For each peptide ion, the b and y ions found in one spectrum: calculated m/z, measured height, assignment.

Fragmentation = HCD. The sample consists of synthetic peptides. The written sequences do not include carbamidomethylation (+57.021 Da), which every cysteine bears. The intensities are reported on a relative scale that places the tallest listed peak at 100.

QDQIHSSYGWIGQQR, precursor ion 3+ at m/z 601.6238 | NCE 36
peak 488.258 100 y4
peak 601.342 49 y5
peak 844.442 18 y7
peak 787.421 10 y6
peak 175.119 8 y1
peak 431.236 6 y3
peak 1016.443 5 b9
peak 1181.570 5 y10
peak 303.178 4 y2
peak 372.151 4 b3
peak 1007.506 4 y8
peak 1094.538 4 y9
peak 622.294 3 b5
peak 709.326 2 b6
peak 796.358 1 b7
peak 959.422 1 b8
peak 1202.522 1 b10

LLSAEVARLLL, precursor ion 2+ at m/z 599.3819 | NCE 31
peak 971.588 100 y9
peak 227.175 26 b2
peak 813.519 25 y7
peak 684.477 22 y6
peak 884.556 19 y8
peak 585.408 17 y5
peak 953.578 15 b9
peak 840.494 14 b8
peak 420.751 7 b8(2+)
peak 1084.672 7 y10
peak 314.207 6 b3
peak 514.371 5 y4
peak 245.186 4 y2
peak 1066.662 4 b10
peak 132.102 3 y1
peak 477.293 3 b9(2+)
peak 514.287 1 b5

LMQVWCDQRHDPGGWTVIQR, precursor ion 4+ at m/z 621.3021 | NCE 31
peak 416.262 100 y3
peak 1013.553 92 y9
peak 616.378 76 y5
peak 515.330 74 y4
peak 1005.971 51 y16(2+)
peak 507.280 34 y9(2+)
peak 245.132 31 b2
peak 373.190 31 b3
peak 303.178 30 y2
peak 704.006 30 y17(3+)
peak 912.932 29 y15(2+)
peak 790.372 28 y19(3+)
peak 175.119 26 y1
peak 670.983 26 y16(3+)
peak 775.403 26 y13(2+)
peak 746.692 24 y18(3+)
peak 840.872 20 b14(2+)
peak 735.324 19 b11(2+)
peak 916.500 17 y8
peak 859.478 13 y7
peak 802.457 12 y6
peak 832.916 12 y14(2+)
peak 1055.505 11 y17(2+)
peak 933.912 10 b15(2+)
peak 984.436 8 b16(2+)
peak 258.169 7 y4(2+)
peak 472.259 7 b4
peak 1469.641 6 b11
peak 208.634 5 y3(2+)
peak 609.281 5 b9(2+)
peak 1128.580 5 y10
peak 308.692 2 y5(2+)
peak 564.793 2 y10(2+)
peak 608.957 2 y15(3+)
peak 711.373 2 y12(2+)

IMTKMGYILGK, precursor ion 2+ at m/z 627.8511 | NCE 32
peak 204.134 100 y2
peak 781.428 88 y7
peak 1010.570 86 y9
peak 317.218 58 y3
peak 571.309 58 y10(2+)
peak 650.387 54 y6
peak 245.132 50 b2
peak 505.789 45 y9(2+)
peak 909.523 39 y8
peak 147.113 37 y1
peak 938.484 23 b8
peak 825.400 22 b7
peak 455.265 21 y8(2+)
peak 1141.611 17 y10
peak 346.180 14 b3
peak 430.302 14 y4
peak 605.315 13 b5
peak 1051.568 6 b9
peak 474.274 5 b4
peak 662.336 4 b6
peak 413.204 2 b7(2+)
peak 1108.589 2 b10

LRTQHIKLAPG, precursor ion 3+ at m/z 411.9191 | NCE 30
peak 173.092 100 y2
peak 531.333 74 b9(2+)
peak 636.358 34 b5
peak 495.814 29 b8(2+)
peak 318.682 28 b5(2+)
peak 749.442 23 b6
peak 439.272 22 b7(2+)
peak 499.299 20 b4
peak 375.224 9 b6(2+)
peak 485.308 7 y5
peak 244.129 5 y3
peak 368.229 4 y7(2+)
peak 598.392 4 y6
peak 270.192 3 b2
peak 877.537 2 b7

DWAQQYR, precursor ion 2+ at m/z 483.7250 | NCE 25
peak 665.337 100 y5
peak 302.114 35 b2
peak 594.299 32 y4
peak 466.241 13 y3
peak 175.119 6 y1
peak 338.182 6 y2
peak 373.151 6 b3
peak 333.172 2 y5(2+)
peak 426.212 2 y6(2+)